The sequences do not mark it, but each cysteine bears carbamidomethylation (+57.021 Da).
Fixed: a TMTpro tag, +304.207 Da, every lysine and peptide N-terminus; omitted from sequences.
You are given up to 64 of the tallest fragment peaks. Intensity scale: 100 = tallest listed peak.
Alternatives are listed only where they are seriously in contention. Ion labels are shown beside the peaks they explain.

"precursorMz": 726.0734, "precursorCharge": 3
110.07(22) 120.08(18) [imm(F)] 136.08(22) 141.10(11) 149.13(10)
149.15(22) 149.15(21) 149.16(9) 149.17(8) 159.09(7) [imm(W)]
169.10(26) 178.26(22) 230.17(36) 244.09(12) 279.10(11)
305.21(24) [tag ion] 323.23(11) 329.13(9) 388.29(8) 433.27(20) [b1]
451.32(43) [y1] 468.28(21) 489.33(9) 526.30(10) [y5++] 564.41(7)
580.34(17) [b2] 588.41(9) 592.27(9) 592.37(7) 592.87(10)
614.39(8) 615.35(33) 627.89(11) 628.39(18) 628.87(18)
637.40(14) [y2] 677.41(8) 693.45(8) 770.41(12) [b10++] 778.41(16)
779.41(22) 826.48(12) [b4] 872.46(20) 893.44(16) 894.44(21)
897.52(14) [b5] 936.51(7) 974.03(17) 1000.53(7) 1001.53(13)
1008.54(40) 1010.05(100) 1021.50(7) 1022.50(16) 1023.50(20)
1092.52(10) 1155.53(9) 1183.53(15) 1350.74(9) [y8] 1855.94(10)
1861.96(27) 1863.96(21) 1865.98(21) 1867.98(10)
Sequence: QFFVAVEREEWK
Est. probability: 99%
Elemental formula: C90[13C]14H156N20[15N]4O26; Share of listed intensity explained: 19%; Cleavages seen: 7 of 11; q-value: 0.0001; Observed mass: 2175.198 Da; Stretches of unproven order: F3-V4, V6-E7, R8-E10

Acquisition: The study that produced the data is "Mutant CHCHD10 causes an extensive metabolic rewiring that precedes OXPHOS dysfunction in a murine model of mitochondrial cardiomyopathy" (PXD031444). Organism(s): Mus musculus. Digestion of the proteins employed trypsin. Run on Orbitrap Fusion Lumos, fragmented with HCD.